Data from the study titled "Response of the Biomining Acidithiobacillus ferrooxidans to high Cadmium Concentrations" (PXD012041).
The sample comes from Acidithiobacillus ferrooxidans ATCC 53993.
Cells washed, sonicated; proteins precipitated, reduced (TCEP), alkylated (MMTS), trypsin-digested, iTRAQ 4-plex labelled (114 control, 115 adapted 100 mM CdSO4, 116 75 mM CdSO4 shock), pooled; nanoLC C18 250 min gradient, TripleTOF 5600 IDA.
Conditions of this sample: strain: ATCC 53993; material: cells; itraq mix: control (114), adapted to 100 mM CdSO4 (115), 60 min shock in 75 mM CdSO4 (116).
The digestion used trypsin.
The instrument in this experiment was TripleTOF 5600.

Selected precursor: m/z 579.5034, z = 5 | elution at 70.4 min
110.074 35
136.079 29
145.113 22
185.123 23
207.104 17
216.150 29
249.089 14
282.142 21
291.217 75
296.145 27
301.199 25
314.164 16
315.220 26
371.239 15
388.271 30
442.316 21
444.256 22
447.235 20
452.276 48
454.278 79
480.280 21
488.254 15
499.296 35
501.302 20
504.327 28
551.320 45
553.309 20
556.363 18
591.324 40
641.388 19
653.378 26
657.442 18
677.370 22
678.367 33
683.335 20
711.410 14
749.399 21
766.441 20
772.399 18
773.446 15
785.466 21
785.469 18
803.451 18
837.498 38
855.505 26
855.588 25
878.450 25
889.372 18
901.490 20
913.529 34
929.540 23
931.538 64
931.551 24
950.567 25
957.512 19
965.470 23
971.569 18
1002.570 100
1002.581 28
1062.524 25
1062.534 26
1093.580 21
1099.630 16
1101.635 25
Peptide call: (itraq4)-SK(itraq4)PTTQAVIGNPAYDPSEASHYK(itraq4)
Chance of being right: 99%
Other possibilities: nothing close
Modified residues: an iTRAQ 4-plex tag on the N-terminus, an iTRAQ 4-plex tag on K2 and an iTRAQ 4-plex tag on K23 | Explained intensity: 30% | Bond coverage: 11 of 22 | From protein: Ribonucleoside-diphosphate reductase (DN052_09530, A0A2W1KDW0) | Protein positions: 2-24 | Organism: Acidithiobacillus ferrooxidans | Precursor neutral mass: 2892.481 Da
Ion assignments:
110.074 35 immonium H
136.079 29 ?
145.113 22 ?
185.123 23 ?
207.104 17 ?
216.150 29 ?
249.089 14 ?
282.142 21 ?
291.217 75 y1
296.145 27 ?
301.199 25 b3^2
314.164 16 ?
315.220 26 ?
371.239 15 ?
388.271 30 ?
442.316 21 ?
444.256 22 ?
447.235 20 ?
452.276 48 ?
454.278 79 y2
480.280 21 ?
488.254 15 ?
499.296 35 ?
501.302 20 ?
504.327 28 ?
551.320 45 b8^2
553.309 20 ?
556.363 18 ?
591.324 40 ?
641.388 19 ?
653.378 26 ?
657.442 18 ?
677.370 22 ?
678.367 33 y4
683.335 20 ?
711.410 14 ?
749.399 21 y5
766.441 20 ?
772.399 18 ?
773.446 15 ?
785.466 21 ?
785.469 18 b5-H2O
803.451 18 ?
837.498 38 ?
855.505 26 ?
855.588 25 ?
878.450 25 y6
889.372 18 ?
901.490 20 ?
913.529 34 b6-H2O
929.540 23 ?
931.538 64 ?
931.551 24 b6
950.567 25 ?
957.512 19 ?
965.470 23 y7
971.569 18 ?
1002.570 100 ?
1002.581 28 b7
1062.524 25 ?
1062.534 26 y8
1093.580 21 ?
1099.630 16 ?
1101.635 25 b8